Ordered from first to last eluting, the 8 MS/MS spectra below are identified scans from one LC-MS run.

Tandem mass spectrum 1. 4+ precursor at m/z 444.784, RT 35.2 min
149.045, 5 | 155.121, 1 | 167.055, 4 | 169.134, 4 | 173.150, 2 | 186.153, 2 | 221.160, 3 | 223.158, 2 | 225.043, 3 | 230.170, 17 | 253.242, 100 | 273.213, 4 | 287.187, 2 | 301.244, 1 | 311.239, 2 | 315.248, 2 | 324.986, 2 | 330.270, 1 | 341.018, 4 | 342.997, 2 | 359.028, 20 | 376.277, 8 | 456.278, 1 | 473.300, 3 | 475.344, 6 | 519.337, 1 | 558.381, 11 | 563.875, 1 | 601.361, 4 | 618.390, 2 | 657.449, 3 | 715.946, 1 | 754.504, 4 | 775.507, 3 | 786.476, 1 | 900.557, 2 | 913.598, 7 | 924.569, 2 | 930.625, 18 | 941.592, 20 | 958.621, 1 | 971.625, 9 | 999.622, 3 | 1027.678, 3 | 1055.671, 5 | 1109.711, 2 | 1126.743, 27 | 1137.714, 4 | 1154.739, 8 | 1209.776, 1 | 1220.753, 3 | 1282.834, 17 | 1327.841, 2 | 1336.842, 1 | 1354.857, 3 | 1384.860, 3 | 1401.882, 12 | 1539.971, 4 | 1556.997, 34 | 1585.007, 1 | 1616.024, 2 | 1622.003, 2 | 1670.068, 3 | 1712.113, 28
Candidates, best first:
1) [TMT6plex]-RSQK[TMT6plex]PVM[Oxidation]VK[TMT6plex], highly likely
Mods: a TMT 6/10/11-plex tag on the N-terminus, a TMT 6/10/11-plex tag on K4, oxidation on M7 and a TMT 6/10/11-plex tag on K9; Elemental formula: C70[13C]12H145N18[15N]3O19S
Interpreted peaks: 376.277 is y1, 475.344 is y2, 473.300 is b2, 601.361 is b3, 958.621 is b4, 1055.671 is b5, 1154.739 is b6, 558.381 is y3-CH4SO, 657.449 is y4-CH4SO, 754.504 is y5-CH4SO, 456.278 is b2-NH3, 941.592 is b4-NH3, 519.337 is b5-H2O++, 1137.714 is b6-NH3, 1336.842 is b8-CH4SO, 930.625 is a4, 1027.678 is a5, 1126.743 is a6, 230.170 is cleaved tag

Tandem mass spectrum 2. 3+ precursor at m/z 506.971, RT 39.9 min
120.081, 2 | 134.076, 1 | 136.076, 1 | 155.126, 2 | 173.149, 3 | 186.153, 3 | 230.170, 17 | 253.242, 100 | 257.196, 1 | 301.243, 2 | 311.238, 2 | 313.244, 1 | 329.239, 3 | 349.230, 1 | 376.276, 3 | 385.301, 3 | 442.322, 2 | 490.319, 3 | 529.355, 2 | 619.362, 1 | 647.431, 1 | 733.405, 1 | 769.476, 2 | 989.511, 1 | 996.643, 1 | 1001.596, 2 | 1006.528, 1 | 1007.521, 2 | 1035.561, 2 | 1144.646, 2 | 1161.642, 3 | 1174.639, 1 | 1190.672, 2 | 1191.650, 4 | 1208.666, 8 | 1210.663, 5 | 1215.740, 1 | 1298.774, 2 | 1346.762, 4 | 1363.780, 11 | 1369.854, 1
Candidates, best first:
1) [TMT6plex]-VLSTRNENK[TMT6plex], highly likely
Mods: a TMT 6/10/11-plex tag on the N-terminus and a TMT 6/10/11-plex tag on K9; Elemental formula: C59[13C]8H117N17[15N]2O20
Interpreted peaks: 376.276 is y1, 490.319 is y2, 619.362 is y3, 733.405 is y4, 1190.672 is y8, 329.239 is b1, 442.322 is b2, 529.355 is b3, 769.476 is b5-NH3, 301.243 is a1, 230.170 is cleaved tag

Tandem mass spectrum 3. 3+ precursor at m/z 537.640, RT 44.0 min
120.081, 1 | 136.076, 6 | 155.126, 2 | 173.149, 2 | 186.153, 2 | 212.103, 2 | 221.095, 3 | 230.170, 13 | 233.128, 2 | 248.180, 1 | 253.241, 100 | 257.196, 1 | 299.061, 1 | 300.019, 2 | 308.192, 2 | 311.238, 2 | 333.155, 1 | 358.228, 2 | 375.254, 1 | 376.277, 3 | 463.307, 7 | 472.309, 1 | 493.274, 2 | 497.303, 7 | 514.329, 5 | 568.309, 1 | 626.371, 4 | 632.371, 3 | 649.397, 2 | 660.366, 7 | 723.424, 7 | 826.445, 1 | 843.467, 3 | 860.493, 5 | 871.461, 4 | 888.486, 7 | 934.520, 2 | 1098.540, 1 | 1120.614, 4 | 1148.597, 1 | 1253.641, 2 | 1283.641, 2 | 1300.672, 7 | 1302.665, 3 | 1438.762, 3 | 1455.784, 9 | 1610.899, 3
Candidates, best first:
1) [TMT6plex]-QRYPNPYSK[TMT6plex], almost certain
Mods: a TMT 6/10/11-plex tag on the N-terminus and a TMT 6/10/11-plex tag on K9; Elemental formula: C68[13C]8H117N17[15N]2O19
Interpreted peaks: 376.277 is y1, 463.307 is y2, 626.371 is y3, 723.424 is y4, 934.520 is y6, 358.228 is b1, 514.329 is b2, 888.486 is b5, 493.274 is b6++, 1148.597 is b7, 497.303 is b2-NH3, 660.366 is b3-NH3, 871.461 is b5-NH3, 649.397 is a3, 860.493 is a5, 1120.614 is a7, 1610.899 is precursor, 136.076 is imm(Y), 230.170 is cleaved tag

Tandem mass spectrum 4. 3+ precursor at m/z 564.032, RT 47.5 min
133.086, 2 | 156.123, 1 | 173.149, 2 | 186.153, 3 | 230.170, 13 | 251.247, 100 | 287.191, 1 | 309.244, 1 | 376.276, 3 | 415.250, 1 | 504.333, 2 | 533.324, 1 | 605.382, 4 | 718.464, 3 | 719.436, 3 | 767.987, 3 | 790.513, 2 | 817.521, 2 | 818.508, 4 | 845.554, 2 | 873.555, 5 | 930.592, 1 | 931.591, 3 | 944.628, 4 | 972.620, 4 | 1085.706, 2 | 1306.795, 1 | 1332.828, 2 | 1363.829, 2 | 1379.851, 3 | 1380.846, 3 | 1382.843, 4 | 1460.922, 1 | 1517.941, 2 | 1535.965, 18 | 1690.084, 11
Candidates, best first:
1) [TMT6plex]-GQTK[TMT6plex]VLTQK[TMT6plex], highly likely
Mods: a TMT 6/10/11-plex tag on the N-terminus, a TMT 6/10/11-plex tag on K4 and a TMT 6/10/11-plex tag on K9; Elemental formula: C67[13C]12H139N16[15N]3O20
Interpreted peaks: 376.276 is y1, 504.333 is y2, 605.382 is y3, 718.464 is y4, 287.191 is b1, 415.250 is b2, 873.555 is b4, 972.620 is b5, 1085.706 is b6, 845.554 is a4, 944.628 is a5, 1690.084 is precursor, 230.170 is cleaved tag

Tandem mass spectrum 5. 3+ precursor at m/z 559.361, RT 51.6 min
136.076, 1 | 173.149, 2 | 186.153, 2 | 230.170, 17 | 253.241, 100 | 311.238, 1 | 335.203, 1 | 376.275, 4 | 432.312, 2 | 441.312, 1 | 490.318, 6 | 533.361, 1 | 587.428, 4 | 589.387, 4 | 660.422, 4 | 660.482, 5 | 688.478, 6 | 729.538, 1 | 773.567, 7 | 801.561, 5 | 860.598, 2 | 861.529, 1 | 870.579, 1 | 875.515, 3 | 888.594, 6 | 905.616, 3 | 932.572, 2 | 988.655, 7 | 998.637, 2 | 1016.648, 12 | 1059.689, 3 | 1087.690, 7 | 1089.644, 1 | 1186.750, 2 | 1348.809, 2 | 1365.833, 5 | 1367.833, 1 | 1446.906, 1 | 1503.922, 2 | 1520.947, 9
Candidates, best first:
1) [TMT6plex]-K[TMT6plex]TISQAVNK[TMT6plex], almost certain
Mods: a TMT 6/10/11-plex tag on the N-terminus, a TMT 6/10/11-plex tag on K1 and a TMT 6/10/11-plex tag on K9; Elemental formula: C66[13C]12H137N16[15N]3O20
Interpreted peaks: 376.275 is y1, 490.318 is y2, 589.387 is y3, 660.422 is y4, 875.515 is y6, 1089.644 is y8, 587.428 is b1, 688.478 is b2, 801.561 is b3, 888.594 is b4, 1016.648 is b5, 1087.690 is b6, 1186.750 is b7, 870.579 is b4-H2O, 998.637 is b5-H2O, 660.482 is a2, 773.567 is a3, 860.598 is a4, 988.655 is a5, 1059.689 is a6, 230.170 is cleaved tag

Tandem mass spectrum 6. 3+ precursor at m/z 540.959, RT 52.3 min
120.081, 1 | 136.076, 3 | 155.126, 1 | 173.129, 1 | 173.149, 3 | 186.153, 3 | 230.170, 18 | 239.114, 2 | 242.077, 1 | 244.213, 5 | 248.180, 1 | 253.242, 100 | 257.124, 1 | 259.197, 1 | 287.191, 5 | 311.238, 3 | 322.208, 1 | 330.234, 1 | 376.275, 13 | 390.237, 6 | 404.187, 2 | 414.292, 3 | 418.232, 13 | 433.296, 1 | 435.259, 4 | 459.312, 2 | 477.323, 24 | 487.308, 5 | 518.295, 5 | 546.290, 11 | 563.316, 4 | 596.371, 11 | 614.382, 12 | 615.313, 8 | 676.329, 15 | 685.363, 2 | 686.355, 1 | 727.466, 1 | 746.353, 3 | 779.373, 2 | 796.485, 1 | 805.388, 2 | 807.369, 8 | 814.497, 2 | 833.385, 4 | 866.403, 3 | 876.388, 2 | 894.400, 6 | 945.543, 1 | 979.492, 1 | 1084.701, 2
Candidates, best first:
1) [TMT6plex]-GMQNM[Oxidation]SIHTK[TMT6plex], highly likely
2) [TMT6plex]-GM[Oxidation]QNMSIHTK[TMT6plex], less likely
Mods: a TMT 6/10/11-plex tag on the N-terminus, oxidation on M5 and a TMT 6/10/11-plex tag on K10; Elemental formula: C62[13C]8H119N17[15N]2O20S2
Interpreted peaks, taking the likeliest candidate: 376.275 is y1, 477.323 is y2, 614.382 is y3, 727.466 is y4, 814.497 is y5, 287.191 is b1, 418.232 is b2, 546.290 is b3, 807.369 is b5, 894.400 is b6, 459.312 is y2-H2O, 596.371 is y3-H2O, 796.485 is y5-H2O, 876.388 is b6-H2O, 259.197 is a1, 390.237 is a2, 518.295 is a3, 779.373 is a5, 866.403 is a6, 230.170 is cleaved tag

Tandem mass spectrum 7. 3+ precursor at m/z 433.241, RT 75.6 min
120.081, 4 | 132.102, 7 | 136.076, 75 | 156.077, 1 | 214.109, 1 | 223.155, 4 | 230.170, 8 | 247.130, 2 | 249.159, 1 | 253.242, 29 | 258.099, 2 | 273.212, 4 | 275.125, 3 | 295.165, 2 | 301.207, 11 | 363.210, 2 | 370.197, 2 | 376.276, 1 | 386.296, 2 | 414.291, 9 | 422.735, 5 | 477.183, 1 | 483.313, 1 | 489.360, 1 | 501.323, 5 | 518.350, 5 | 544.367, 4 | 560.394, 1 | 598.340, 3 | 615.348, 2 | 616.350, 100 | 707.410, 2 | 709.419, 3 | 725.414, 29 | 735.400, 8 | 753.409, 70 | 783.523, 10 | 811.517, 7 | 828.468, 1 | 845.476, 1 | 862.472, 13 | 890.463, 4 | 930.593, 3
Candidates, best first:
1) [TMT6plex]-ALSDHHIYL, almost certain
Mods: a TMT 6/10/11-plex tag on the N-terminus; Elemental formula: C57[13C]4H93N14[15N]O16
Interpreted peaks: 132.102 is y1, 295.165 is y2, 301.207 is b1, 414.291 is b2, 501.323 is b3, 616.350 is b4, 753.409 is b5, 890.463 is b6, 483.313 is b3-H2O, 598.340 is b4-H2O, 735.400 is b5-H2O, 273.212 is a1, 386.296 is a2, 725.414 is a5, 862.472 is a6, 247.130 is int. HH-CO, 275.125 is int. HH, 477.183 is int. SDHH, 136.076 is imm(Y), 230.170 is cleaved tag

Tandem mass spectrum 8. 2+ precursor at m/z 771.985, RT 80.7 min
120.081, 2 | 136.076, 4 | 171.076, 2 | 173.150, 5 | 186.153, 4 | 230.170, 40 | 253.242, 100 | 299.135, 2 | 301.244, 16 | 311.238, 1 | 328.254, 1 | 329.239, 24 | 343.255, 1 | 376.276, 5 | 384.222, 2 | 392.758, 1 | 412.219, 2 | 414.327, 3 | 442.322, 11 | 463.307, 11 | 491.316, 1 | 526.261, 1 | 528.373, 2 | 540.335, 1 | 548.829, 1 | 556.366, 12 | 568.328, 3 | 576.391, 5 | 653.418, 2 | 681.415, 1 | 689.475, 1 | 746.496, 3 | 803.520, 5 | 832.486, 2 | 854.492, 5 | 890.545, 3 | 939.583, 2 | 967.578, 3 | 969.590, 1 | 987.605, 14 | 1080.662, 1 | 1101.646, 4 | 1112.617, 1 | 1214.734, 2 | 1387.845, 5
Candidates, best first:
1) [TMT6plex]-VINPSGGLISK[TMT6plex], almost certain
Mods: a TMT 6/10/11-plex tag on the N-terminus and a TMT 6/10/11-plex tag on K11; Elemental formula: C64[13C]8H125N15[15N]2O19
Interpreted peaks: 376.276 is y1, 463.307 is y2, 576.391 is y3, 689.475 is y4, 746.496 is y5, 803.520 is y6, 890.545 is y7, 987.605 is y8, 1101.646 is y9, 1214.734 is y10, 329.239 is b1, 442.322 is b2, 556.366 is b3, 653.418 is b4, 854.492 is b7, 967.578 is b8, 1080.662 is b9, 969.590 is y8-H2O, 301.244 is a1, 414.327 is a2, 528.373 is a3, 939.583 is a8, 299.135 is int. NPS, 412.219 is int. INPS, 230.170 is cleaved tag

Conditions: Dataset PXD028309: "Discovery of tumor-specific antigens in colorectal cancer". Sample source (organism): Homo sapiens. The study searches for MHC class I-presented tumor-specific antigens in colorectal cancer using a proteogenomic approach with personalized RNA-seq databases. Immunopeptidomes were profiled from colorectal cancer cell lines (four TMT-multiplexed technical replicates per line) and from patient tumors with matched normal adjacent tissue multiplexed in one run per patient. Experimental condition: material: colon tissue (tumor and matched normal adjacent tissue); clinical group: colorectal cancer patient; extract: MHC class I immunoprecipitation (W6/32); tmt channels: normal adjacent tissue (126) and tumor (127N). The proteins were cleaved with trypsin. MS used: Orbitrap Exploris 480.